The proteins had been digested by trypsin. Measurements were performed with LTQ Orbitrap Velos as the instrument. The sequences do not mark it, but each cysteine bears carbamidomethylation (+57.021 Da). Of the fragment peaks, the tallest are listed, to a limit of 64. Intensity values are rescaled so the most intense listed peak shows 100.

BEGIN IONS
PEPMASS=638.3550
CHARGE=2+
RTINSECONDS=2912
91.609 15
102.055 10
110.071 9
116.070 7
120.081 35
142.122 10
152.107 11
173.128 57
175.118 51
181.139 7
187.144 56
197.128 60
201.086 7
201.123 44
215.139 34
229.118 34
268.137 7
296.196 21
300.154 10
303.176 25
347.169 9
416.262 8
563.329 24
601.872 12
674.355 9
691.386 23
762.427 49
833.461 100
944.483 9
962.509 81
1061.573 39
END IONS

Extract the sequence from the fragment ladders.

The precursor appears at m/z 638.3550 with charge 2+; its neutral mass is 1274.695 Da.

y ladder as read from the C-terminus, with water plus a proton (19.018) as the base:
y1 175.118: +156.100 = R
y2 303.176: +128.058 = Q
y3 416.262: +113.086 = L/I
y4 563.329: +147.067 = F
y5 691.386: +128.057 = Q
y6 762.427: +71.041 = A
y7 833.461: +71.034 = A
y8 962.509: +129.048 = E
y9 1061.573: +99.064 = V
MH+ exceeds the last y ion by 214.13, corresponding to possibly L/I + T (order not shown)

Partial sequence: [214.13]VEAAQFLQR. Any L could be I.

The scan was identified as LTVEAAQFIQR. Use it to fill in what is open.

- LT: calculated 214.132, observed 214.13
The whole peptide comes to 1274.698 Da, against 1274.695 measured.

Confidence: 99%
Fragment annotation: Imm-E at 102.055 | Imm-F at 120.081 | TV-28 internal at 173.128 | y1 at 175.118 | a2 at 187.144 | b2-18 at 197.128 | EA internal at 201.086 | TV internal at 201.123 | b2 at 215.139 | VE internal at 229.118 | b3-18 at 296.196 | VEA internal at 300.154 | y2 at 303.176 | AQF internal at 347.169 | y3 at 416.262 | y4 at 563.329 | y5-17 at 674.355 | y5 at 691.386 | y6 at 762.427 | y7 at 833.461 | y8-18 at 944.483 | y8 at 962.509 | y9 at 1061.573